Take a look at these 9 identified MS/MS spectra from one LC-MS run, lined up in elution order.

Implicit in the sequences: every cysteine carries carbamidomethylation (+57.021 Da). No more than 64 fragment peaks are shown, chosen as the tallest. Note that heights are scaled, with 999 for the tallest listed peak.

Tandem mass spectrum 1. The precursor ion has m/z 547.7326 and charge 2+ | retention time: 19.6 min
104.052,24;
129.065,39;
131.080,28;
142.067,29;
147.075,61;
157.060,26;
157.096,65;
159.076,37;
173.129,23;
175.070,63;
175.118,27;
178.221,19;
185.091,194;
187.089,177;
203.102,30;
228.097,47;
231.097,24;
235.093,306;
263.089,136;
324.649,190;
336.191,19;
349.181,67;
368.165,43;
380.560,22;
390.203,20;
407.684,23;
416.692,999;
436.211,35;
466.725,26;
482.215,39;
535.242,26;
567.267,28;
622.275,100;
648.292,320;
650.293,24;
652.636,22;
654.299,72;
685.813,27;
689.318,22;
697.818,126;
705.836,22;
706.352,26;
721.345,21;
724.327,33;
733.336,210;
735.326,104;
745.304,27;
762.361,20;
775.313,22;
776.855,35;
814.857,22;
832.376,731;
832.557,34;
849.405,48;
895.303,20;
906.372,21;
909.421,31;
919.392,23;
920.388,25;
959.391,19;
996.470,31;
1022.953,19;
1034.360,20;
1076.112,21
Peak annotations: 416.692 is y8++ | 832.376 is y8 | 648.292 is y6 | 235.093 is a2 | 185.091 is internal-PS | 324.649 is y6++ | 263.089 is b2 | 735.326 is y7 | 349.181 is y3 | 157.096 is internal-PS-CO | 175.070 is internal-SS | 147.075 is internal-SS-CO | 368.165 is y7++ | 482.215 is y9++ | 175.118 is y1 | 157.060 is internal-SS-H2O | 104.052 is immonium M | 407.684 is y8-H2O++
Call: MMPSPSDSSR - almost certain, 99%

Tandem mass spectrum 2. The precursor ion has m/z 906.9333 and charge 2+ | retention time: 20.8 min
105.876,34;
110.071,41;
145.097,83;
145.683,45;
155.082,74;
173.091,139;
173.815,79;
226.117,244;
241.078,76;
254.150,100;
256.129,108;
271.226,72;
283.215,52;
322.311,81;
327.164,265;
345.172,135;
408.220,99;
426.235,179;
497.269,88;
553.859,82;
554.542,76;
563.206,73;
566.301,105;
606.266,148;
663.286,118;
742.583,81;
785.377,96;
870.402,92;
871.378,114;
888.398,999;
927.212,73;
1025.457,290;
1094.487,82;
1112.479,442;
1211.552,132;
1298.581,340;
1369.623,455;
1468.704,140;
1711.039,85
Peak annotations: 888.398 is y8 | 1369.623 is y13 | 1112.479 is y10 | 1298.581 is y12 | 1025.457 is y9 | 327.164 is b4-H2O | 226.117 is b3-H2O | 426.235 is b5-H2O | 606.266 is y5 | 1468.704 is y14 | 173.091 is b2 | 345.172 is b4 | 1211.552 is y11 | 663.286 is y6 | 871.378 is y8-NH3 | 785.377 is y15++ | 497.269 is b6-H2O | 145.097 is a2 | 1094.487 is y10-H2O | 155.082 is b2-H2O | 110.071 is immonium H
Call: ATATVASVSHPQGPSSCR - almost certain, 99%

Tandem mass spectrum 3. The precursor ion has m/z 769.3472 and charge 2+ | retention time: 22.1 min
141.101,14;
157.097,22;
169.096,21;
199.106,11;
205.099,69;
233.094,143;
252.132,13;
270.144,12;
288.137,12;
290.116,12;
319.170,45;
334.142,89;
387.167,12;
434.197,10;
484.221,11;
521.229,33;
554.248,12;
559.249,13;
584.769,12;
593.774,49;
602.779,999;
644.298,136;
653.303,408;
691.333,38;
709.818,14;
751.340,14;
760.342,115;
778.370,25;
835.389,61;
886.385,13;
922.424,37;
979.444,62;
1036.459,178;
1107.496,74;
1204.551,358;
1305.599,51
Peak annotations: 602.779 is y14++ | 653.303 is y15++ | 1204.551 is y14 | 1036.459 is y12 | 233.094 is b2 | 644.298 is y15-H2O++ | 334.142 is b3 | 1107.496 is y13 | 205.099 is a2 | 979.444 is y11 | 835.389 is y9 | 1305.599 is y15 | 593.774 is y14-H2O++ | 319.170 is y3 | 691.333 is y7 | 922.424 is y10 | 521.229 is y5 | 778.370 is y8 | 169.096 is internal-PA | 709.818 is y16-H2O++ | 141.101 is internal-PA-CO | 252.132 is internal-TPA-H2O | 559.249 is b6 | 270.144 is internal-TPA | 554.248 is y13++ | 199.106 is internal-TP | 484.221 is b5-H2O | 434.197 is y4
Call: TMTPAGGSGSGLSDSGR - almost certain, 99%

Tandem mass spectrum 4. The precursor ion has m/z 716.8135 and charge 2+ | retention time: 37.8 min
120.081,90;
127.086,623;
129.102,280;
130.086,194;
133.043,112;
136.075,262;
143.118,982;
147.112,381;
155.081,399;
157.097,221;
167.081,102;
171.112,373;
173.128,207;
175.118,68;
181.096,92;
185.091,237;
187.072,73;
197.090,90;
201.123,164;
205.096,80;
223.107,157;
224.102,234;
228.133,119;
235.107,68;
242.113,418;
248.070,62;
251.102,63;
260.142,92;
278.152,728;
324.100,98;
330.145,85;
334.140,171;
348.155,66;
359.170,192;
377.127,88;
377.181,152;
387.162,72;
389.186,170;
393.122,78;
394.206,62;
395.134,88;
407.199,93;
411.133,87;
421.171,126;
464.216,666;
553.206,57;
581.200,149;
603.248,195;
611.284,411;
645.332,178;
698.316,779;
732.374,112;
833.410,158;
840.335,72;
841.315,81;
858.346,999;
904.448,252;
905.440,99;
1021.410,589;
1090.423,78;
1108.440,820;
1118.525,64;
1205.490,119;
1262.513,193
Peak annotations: 858.346 is y7 | 143.118 is a2 | 1108.440 is y9 | 698.316 is y6 | 278.152 is y2 | 464.216 is y4 | 127.086 is internal-GP-CO | 1021.410 is y8 | 242.113 is internal-GPS | 611.284 is y5 | 155.081 is internal-GP | 147.112 is y1 | 171.112 is b2 | 129.102 is y1-H2O | 136.075 is immonium Y | 185.091 is internal-PS | 224.102 is internal-GPS-H2O | 157.097 is internal-PS-CO | 603.248 is y10++ | 130.086 is y1-NH3 | 1262.513 is y11 | 334.140 is internal-FGE | 389.186 is y3-H2O | 223.107 is internal-SY-CO | 421.171 is internal-SFGE | 1205.490 is y10 | 228.133 is b3 | 133.043 is immonium C(cam) | 167.081 is internal-PS-H2O | 324.100 is internal-YC | 407.199 is y3 | 260.142 is y2-H2O | 120.081 is immonium F | 395.134 is internal-CSF | 377.127 is internal-CSF-H2O | 411.133 is internal-SYC | 330.145 is internal-PSY-H2O | 841.315 is y7-NH3 | 205.096 is internal-FG | 1090.423 is y9-H2O | 393.122 is internal-SYC-H2O | 187.072 is internal-GE | 840.335 is y7-H2O | 235.107 is internal-SF | 348.155 is internal-PSY | 251.102 is internal-SY | 248.070 is internal-CS | 394.206 is b5-H2O
Call: GLGPSYCSFGEMK - almost certain, 99%

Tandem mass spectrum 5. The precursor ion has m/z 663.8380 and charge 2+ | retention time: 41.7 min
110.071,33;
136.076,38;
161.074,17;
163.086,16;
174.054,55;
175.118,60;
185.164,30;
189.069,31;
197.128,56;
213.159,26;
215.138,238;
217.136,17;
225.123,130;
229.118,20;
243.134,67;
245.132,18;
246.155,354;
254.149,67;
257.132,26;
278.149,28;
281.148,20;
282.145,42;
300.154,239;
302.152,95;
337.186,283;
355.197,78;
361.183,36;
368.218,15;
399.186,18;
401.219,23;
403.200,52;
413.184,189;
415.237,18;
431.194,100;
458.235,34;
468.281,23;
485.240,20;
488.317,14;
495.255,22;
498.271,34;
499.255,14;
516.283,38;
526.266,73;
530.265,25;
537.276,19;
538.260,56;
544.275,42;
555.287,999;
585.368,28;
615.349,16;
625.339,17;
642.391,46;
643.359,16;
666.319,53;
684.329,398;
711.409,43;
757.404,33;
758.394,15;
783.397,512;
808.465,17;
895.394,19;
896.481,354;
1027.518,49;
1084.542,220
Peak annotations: 555.287 is y5 | 783.397 is y7 | 684.329 is y6 | 896.481 is y8 | 246.155 is y2 | 300.154 is b3 | 215.138 is a2 | 1084.542 is y10 | 413.184 is b4-H2O | 225.123 is b2-H2O | 431.194 is b4 | 302.152 is internal-LGM | 526.266 is b5-H2O | 243.134 is b2 | 175.118 is y1 | 538.260 is y5-NH3 | 666.319 is y6-H2O | 403.200 is a4 | 1027.518 is y9 | 282.145 is b3-H2O | 544.275 is b5 | 516.283 is a5 | 361.183 is y3 | 458.235 is y4 | 189.069 is internal-GM | 185.164 is internal-LV-CO | 213.159 is internal-LV | 401.219 is internal-GMLV | 229.118 is internal-VE | 537.276 is y5-H2O | 415.237 is internal-LGML | 245.132 is internal-ML | 625.339 is b6-H2O | 217.136 is internal-ML-CO | 161.074 is internal-GM-CO
Call: ELGMLVEPPDAR - almost certain, 99%

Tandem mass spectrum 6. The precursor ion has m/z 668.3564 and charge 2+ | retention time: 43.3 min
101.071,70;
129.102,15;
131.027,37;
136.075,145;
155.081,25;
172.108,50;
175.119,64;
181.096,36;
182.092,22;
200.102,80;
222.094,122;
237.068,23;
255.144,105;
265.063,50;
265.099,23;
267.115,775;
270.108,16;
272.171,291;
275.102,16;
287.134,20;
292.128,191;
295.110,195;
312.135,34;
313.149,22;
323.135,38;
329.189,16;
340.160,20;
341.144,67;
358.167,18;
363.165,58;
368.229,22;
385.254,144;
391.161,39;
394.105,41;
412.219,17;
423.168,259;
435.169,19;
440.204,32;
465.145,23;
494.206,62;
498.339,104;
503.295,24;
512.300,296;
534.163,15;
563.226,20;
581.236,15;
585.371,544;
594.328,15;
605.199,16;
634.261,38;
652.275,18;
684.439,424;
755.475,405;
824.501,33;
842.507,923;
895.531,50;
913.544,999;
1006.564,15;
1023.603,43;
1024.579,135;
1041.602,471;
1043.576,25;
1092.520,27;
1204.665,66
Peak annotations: 913.544 is y9 | 842.507 is y8 | 267.115 is a2 | 585.371 is y5 | 1041.602 is y10 | 684.439 is y6 | 755.475 is y7 | 512.300 is y10-H2O++ | 272.171 is y2 | 423.168 is b3 | 295.110 is b2 | 292.128 is internal-YQ | 136.075 is immonium Y | 385.254 is y3 | 1024.579 is y10-NH3 | 255.144 is y2-NH3 | 498.339 is y4 | 200.102 is internal-QA | 101.071 is immonium Q | 1204.665 is y11 | 175.119 is y1 | 494.206 is b4 | 363.165 is internal-YQA | 172.108 is internal-QA-CO | 895.531 is y9-H2O | 634.261 is b6-H2O | 824.501 is y8-H2O | 368.229 is y3-NH3 | 287.134 is internal-QAS | 563.226 is b5-H2O | 652.275 is b6 | 581.236 is b5 | 594.328 is y11-NH3++
Call: MYQASAVSLLPR - almost certain, 99%

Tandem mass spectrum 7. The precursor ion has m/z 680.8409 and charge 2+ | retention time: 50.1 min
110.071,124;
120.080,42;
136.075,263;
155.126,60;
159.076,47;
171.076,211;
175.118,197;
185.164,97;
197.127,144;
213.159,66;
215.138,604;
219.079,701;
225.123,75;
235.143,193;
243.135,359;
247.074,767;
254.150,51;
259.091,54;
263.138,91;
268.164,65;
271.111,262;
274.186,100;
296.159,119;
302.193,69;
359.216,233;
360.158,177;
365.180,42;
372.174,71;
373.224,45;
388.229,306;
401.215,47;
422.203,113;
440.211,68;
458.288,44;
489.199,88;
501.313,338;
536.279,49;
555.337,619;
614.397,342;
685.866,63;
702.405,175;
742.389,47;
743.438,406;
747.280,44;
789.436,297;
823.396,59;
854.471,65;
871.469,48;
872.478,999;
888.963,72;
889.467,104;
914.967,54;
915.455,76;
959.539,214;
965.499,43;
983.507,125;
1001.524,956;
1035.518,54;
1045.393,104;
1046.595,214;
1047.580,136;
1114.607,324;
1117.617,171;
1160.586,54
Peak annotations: 872.478 is y7 | 1001.524 is y8 | 247.074 is b2 | 219.079 is a2 | 215.138 is internal-LE-CO | 743.438 is y6 | 243.135 is internal-LE | 614.397 is y5 | 501.313 is y4 | 1114.607 is y9 | 388.229 is y3 | 175.118 is y1 | 360.158 is b3 | 983.507 is y8-H2O | 274.186 is y2 | 489.199 is b4 | 225.123 is internal-LE-H2O | 372.174 is internal-LEE | 854.471 is y7-H2O | 259.091 is internal-EE | 747.280 is b6
Call: DMLEEELLNVR - almost certain, 99%

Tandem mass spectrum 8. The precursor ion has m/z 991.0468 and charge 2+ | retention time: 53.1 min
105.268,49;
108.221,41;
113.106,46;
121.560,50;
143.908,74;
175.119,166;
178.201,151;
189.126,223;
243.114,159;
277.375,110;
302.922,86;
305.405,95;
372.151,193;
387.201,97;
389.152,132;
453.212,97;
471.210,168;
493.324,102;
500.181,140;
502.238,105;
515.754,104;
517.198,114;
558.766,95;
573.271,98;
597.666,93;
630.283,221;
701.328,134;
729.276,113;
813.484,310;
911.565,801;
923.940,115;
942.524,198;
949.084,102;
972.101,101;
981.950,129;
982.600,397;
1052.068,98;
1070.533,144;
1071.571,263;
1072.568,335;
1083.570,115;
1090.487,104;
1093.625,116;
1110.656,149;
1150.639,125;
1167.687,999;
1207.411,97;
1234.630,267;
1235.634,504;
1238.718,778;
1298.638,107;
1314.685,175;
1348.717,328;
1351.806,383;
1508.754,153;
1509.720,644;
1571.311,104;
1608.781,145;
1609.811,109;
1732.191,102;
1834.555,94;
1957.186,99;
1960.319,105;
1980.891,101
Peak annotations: 1167.687 is y11 | 911.565 is y8 | 1238.718 is y12 | 982.600 is y9 | 1351.806 is y13 | 630.283 is b5 | 175.119 is y1 | 1110.656 is y10 | 1070.533 is b10 | 500.181 is b4-NH3 | 1150.639 is y11-NH3 | 1093.625 is y10-NH3 | 517.198 is b4
Call: IQDCLLAGQAPQALTLLR - highly likely, 90%

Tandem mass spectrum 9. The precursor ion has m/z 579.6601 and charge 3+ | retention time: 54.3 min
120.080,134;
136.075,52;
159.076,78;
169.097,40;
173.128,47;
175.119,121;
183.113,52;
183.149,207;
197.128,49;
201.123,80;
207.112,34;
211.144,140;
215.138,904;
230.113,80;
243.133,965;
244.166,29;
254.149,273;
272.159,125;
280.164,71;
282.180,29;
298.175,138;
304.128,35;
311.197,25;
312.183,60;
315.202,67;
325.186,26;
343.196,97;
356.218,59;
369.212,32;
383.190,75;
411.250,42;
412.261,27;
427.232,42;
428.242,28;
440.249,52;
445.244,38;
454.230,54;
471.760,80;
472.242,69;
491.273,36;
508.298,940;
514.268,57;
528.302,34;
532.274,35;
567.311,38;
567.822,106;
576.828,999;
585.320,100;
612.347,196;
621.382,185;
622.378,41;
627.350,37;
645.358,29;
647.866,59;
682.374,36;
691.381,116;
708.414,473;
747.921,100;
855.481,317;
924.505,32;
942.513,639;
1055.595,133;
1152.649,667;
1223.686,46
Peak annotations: 576.828 is y10++ | 243.133 is b2 | 508.298 is y4 | 215.138 is a2 | 1152.649 is y10 | 942.513 is y8 | 708.414 is y6 | 855.481 is y7 | 254.149 is internal-LSA-H2O | 183.149 is internal-PL-CO | 612.347 is y11++ | 621.382 is y5 | 211.144 is internal-PL | 298.175 is internal-PLS | 120.080 is immonium F | 1055.595 is y9 | 272.159 is internal-LSA | 175.119 is y1 | 691.381 is y13++ | 567.822 is y10-H2O++ | 585.320 is b6 | 747.921 is y14++ | 343.196 is internal-LSAA | 471.760 is y8++ | 201.123 is internal-LS | 230.113 is internal-SAA | 159.076 is internal-SA | 280.164 is internal-PLS-H2O | 647.866 is y12++ | 356.218 is b3 | 183.113 is internal-LS-H2O | 197.128 is internal-PV | 173.128 is internal-LS-CO | 1223.686 is y11 | 411.250 is y3 | 169.097 is internal-AP | 445.244 is internal-PLSF | 567.311 is b6-H2O | 682.374 is b7 | 491.273 is y4-NH3 | 532.274 is internal-PLSFS | 528.302 is y9++ | 924.505 is y8-H2O | 369.212 is internal-APLS | 282.180 is internal-APL | 645.358 is internal-PLSFSL | 428.242 is y7++ | 311.197 is y5++
Call: LELSAAPLSFSLPVHR - almost certain, 99%

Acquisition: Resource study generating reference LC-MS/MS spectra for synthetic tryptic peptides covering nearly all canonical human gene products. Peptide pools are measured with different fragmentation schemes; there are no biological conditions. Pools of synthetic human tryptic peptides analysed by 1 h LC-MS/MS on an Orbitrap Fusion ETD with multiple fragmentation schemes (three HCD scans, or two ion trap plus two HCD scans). Sample details: run type: standard. Ions fragmented via HCD. These are synthetic peptides, not a digest.